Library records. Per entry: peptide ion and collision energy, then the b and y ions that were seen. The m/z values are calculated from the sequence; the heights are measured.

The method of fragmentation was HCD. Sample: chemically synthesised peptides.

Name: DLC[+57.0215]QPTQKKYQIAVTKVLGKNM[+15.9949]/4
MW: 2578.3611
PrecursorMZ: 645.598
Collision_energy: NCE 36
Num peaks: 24
166.053 83 y1+
229.118 78 b2+
280.096 68 y2+
289.652 6 y5++
389.149 62 b3+
403.234 13 y7++
408.191 25 y3+
453.758 12 y8++
465.213 97 y4+
517.208 8 b4+
538.810 12 y10++
578.297 100 y5+
595.352 7 y11++
656.043 11 y17+++
677.365 63 y6+
688.394 34 y18+++
740.913 9 y13++
784.424 16 y20+++
805.460 23 y7+
837.438 6 b14++
906.508 21 y8+
1005.576 15 y9+
1032.088 8 y18++
1076.613 9 y10+

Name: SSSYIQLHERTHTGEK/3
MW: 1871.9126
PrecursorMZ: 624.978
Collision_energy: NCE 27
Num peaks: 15
147.113 10 y1+
175.071 17 b2+
262.103 3 b3+
425.167 3 b4+
434.225 3 y4+
479.241 2 y8++
547.771 13 y9++
604.313 8 y10++
668.342 33 y11++
724.884 56 y12++
806.416 39 y13++
849.932 100 y14++
863.911 3 b15++
893.448 11 y15++
1094.534 2 y9+

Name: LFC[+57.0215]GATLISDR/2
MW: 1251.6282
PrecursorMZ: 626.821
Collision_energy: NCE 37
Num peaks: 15
175.119 43 y1+
261.160 18 b2+
290.146 4 y2+
377.178 26 y3+
421.190 4 b3+
478.212 1 b4+
490.262 28 y4+
496.745 2 y9++
603.346 26 y5+
650.297 1 b6+
704.394 45 y6+
775.431 23 y7+
832.452 90 y8+
992.483 100 y9+
1139.551 10 y10+

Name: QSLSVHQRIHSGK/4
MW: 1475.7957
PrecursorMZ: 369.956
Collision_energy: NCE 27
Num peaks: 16
147.113 9 y1+
204.134 10 y2+
291.166 23 y3+
321.514 45 y8+++
354.537 10 y9+++
383.548 83 y10+++
413.238 47 y7++
421.242 21 y11+++
428.225 7 y4+
444.237 30 b12+++
481.768 100 y8++
531.302 23 y9++
574.818 97 y10++
593.826 6 b10++
631.360 10 y11++
825.469 10 y7+

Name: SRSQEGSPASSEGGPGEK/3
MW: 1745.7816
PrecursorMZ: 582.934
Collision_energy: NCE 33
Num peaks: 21
147.113 5 y1+
366.667 7 b7++
380.677 6 y8++
415.194 13 b8++
430.230 9 y4+
450.712 12 b9++
487.251 8 y5+
494.228 8 b10++
508.238 60 y11++
544.273 44 y6+
588.274 8 b5+
645.295 15 b6+
673.315 23 y7+
732.327 100 b7+
760.347 30 y8+
829.380 8 b8+
847.379 58 y9+
900.417 20 b9+
918.416 20 y10+
987.449 6 b10+
1015.469 21 y11+

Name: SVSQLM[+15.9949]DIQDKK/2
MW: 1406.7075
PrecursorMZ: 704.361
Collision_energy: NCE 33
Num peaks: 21
147.113 29 y1+
187.108 89 b2+
274.140 14 b3+
275.208 57 y2+
390.235 22 y3+
402.198 13 b4+
447.223 4 y7++
503.766 15 y8++
515.282 10 b5+
518.293 27 y4+
567.795 10 y9++
611.311 100 y10++
631.377 34 y5+
660.845 6 y11++
746.404 43 y6+
777.345 6 b7+
890.429 2 b8+
893.440 62 y7+
1006.524 58 y8+
1134.582 13 y9+
1221.614 44 y10+

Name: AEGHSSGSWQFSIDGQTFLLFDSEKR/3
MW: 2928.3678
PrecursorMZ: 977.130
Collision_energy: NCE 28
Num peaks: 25
175.119 48 y1+
303.214 32 y2+
395.167 24 b4+
447.738 21 y7++
504.280 15 y8++
514.215 28 b10++
519.289 51 y4+
569.231 18 b6+
634.315 52 y5+
713.285 19 b8+
720.878 33 y12++
778.391 17 y13++
781.384 87 y6+
878.449 29 y15++
888.385 18 b17++
894.468 100 y7+
899.364 40 b9+
1007.552 65 y8+
1027.423 50 b10+
1154.620 50 y9+
1255.668 46 y10+
1268.111 27 y22++
1383.727 17 y11+
1440.748 45 y12+
1555.775 57 y13+

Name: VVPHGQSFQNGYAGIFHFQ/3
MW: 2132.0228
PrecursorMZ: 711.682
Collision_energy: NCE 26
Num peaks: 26
147.076 2 y1+
199.144 25 b2+
294.145 6 y2+
410.211 8 y7++
431.204 22 y3+
490.751 9 b9++
491.743 5 y8++
547.773 7 b10++
576.283 35 b11++
578.272 34 y4+
618.336 11 b6+
657.815 4 b12++
691.356 12 y5+
693.333 6 b13++
705.368 11 b7+
748.378 87 y6+
819.415 100 y7+
852.436 15 b8+
967.950 23 y17++
980.495 19 b9+
982.478 19 y8+
1039.500 23 y9+
1094.538 6 b10+
1151.559 26 b11+
1153.542 24 y10+
1281.601 5 y11+

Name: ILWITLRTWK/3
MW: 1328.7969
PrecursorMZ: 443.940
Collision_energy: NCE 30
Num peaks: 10
147.113 25 y1+
227.175 23 b2+
434.240 4 y3+
459.282 18 y7++
552.322 60 y8++
590.341 7 y4+
608.864 25 y9++
703.425 6 y5+
804.473 100 y6+
917.557 51 y7+

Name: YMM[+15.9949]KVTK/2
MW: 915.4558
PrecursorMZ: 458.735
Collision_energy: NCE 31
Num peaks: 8
147.113 100 y1+
248.160 44 y2+
347.229 23 y3+
377.204 44 y6++
442.146 11 b3+
475.324 20 y4+
622.359 49 y5+
753.400 62 y6+

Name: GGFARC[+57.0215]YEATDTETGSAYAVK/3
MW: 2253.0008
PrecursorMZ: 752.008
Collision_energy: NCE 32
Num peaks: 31
115.050 2 b2+
147.113 31 y1+
246.181 18 y2+
262.119 9 b3+
317.218 24 y3+
333.156 3 b4+
406.679 3 b7++
471.200 16 b8++
480.282 24 y4+
489.257 11 b5+
506.719 17 b9++
551.319 9 y5+
557.243 12 b10++
614.756 6 b11++
638.351 18 y6+
649.287 11 b6+
665.280 11 b12++
695.372 72 y7+
780.325 4 b14++
796.420 100 y8+
812.351 27 b7+
925.463 41 y9+
941.393 78 b8+
1012.431 55 b9+
1026.510 27 y10+
1113.478 24 b10+
1141.537 23 y11+
1228.505 29 b11+
1242.585 8 y12+
1313.622 6 y13+
1458.595 4 b13+

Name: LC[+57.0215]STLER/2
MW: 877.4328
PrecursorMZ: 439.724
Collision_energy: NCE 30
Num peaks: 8
175.119 10 y1+
274.122 15 b2+
361.154 1 b3+
383.182 11 y6++
417.246 5 y3+
518.293 13 y4+
605.325 100 y5+
765.356 43 y6+